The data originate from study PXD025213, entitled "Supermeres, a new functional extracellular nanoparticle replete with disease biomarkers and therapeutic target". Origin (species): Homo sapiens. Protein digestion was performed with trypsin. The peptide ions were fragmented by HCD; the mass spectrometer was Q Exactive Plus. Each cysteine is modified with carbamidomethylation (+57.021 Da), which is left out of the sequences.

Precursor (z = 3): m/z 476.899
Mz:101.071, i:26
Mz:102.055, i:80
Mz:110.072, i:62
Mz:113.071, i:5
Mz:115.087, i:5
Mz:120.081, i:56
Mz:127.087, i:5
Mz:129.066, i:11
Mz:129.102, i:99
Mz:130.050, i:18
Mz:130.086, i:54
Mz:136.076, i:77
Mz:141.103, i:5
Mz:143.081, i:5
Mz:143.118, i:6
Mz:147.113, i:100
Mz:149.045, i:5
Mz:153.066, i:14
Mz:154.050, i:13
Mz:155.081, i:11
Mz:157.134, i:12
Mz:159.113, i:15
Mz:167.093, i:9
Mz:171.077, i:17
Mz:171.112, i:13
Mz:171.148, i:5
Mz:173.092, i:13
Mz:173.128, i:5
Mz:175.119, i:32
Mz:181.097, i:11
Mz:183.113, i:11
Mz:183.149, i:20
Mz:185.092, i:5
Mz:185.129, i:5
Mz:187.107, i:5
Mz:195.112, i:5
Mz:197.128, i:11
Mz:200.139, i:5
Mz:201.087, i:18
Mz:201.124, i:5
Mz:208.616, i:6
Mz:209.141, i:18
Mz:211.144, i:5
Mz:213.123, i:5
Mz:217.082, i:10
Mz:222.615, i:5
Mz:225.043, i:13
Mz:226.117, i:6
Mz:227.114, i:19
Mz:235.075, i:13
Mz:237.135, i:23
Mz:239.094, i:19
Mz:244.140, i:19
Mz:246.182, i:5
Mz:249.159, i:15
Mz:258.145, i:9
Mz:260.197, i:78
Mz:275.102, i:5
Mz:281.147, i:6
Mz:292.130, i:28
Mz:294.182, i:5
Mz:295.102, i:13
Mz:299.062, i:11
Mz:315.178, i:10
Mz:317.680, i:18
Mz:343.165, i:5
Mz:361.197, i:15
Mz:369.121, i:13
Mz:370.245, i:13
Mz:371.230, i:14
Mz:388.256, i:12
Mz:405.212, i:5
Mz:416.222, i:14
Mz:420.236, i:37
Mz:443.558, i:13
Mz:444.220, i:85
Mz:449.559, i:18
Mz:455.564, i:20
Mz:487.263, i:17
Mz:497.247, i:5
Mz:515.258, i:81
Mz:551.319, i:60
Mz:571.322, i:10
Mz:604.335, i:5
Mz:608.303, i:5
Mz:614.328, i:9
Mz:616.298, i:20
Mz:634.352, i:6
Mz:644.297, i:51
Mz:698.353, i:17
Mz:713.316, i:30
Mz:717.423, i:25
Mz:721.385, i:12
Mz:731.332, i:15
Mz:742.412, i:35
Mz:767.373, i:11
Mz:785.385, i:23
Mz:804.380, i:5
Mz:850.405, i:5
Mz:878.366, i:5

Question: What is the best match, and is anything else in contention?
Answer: SRAEAESM[Oxidation]YQIK
Certainty: almost certain, 99%

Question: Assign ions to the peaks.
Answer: Q immonium 101.071, E immonium 102.055, y1-H2O 129.102, y1-NH3 130.086, Y immonium 136.076, y1 147.113, b4 2+ 222.615, b2-NH3 227.114, b2 244.140, y2 260.197, b3 315.178, y3-H2O 370.245, y3-NH3 371.230, y3 388.256, internal YQI 405.212, a4 416.222, b4 444.220, precursor-CH4SO 3+ 455.564, a5 487.263, b5-H2O 497.247, b5 515.258, y4 551.319, y5-CH4SO 634.352, b6 644.297, y5 698.353, b7-H2O 713.316, y6-CH4SO 721.385, b7 731.332, y6-H2O 767.373, y6 785.385, b8 878.366

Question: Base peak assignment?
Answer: The peak at m/z 147.113 comes from y1, that is, the last residue (K), charge 1+.